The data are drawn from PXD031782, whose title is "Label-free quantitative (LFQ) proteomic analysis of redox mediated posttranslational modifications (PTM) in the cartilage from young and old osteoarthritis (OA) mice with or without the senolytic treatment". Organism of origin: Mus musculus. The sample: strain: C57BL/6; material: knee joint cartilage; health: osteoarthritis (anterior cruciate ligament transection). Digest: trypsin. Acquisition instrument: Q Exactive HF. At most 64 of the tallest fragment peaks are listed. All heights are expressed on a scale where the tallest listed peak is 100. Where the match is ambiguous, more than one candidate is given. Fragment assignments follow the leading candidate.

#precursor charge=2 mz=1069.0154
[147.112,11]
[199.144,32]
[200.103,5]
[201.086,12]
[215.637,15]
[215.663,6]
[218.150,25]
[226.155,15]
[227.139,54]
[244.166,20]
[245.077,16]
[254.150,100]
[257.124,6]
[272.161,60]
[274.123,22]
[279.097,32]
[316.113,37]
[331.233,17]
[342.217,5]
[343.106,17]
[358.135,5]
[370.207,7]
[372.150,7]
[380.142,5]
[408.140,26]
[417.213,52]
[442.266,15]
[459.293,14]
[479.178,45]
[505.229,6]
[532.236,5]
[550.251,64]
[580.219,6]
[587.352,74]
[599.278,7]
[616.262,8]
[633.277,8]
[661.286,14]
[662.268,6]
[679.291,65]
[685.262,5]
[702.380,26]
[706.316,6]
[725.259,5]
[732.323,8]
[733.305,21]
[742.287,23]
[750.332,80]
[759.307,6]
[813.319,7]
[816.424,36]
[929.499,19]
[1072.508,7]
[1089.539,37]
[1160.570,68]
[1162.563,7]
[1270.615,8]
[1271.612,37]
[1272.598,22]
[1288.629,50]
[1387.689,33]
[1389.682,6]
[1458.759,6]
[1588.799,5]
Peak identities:
y1	147.112
internal-QA	200.103
internal-EA	201.086
y2	218.150
a2	244.166
internal-DE	245.077
b2-18	254.150
internal-GAQ	257.124
b2	272.161
internal-C[Carbamidomethyl]L	274.123
internal-YD	279.097
internal-DEA	316.113
y3	331.233
internal-NDGA	358.135
internal-AVQA	370.207
internal-DGAQ	372.150
internal-TYD	380.142
internal-YDE	408.140
b3-18	417.213
y4-17	442.266
y4	459.293
internal-YDEA	479.178
b4-18	532.236
b4	550.251
y6	587.352
b5-18	661.286
b5	679.291
y7	702.380
b6-18	732.323
b6	750.332
y8	816.424
y9	929.499
y10-17	1072.508
y10	1089.539
y11	1160.570
y12-18	1270.615
y12-17	1271.612
y12	1288.629
y13	1387.689
y14	1458.759
Interpretation: [Carbamidomethyl]-LTYDEAVQAC[Carbamidomethyl]LNDGAQIAK
P(correct): 65%
Alternatives: none
Precursor neutral mass: 2136.016 Da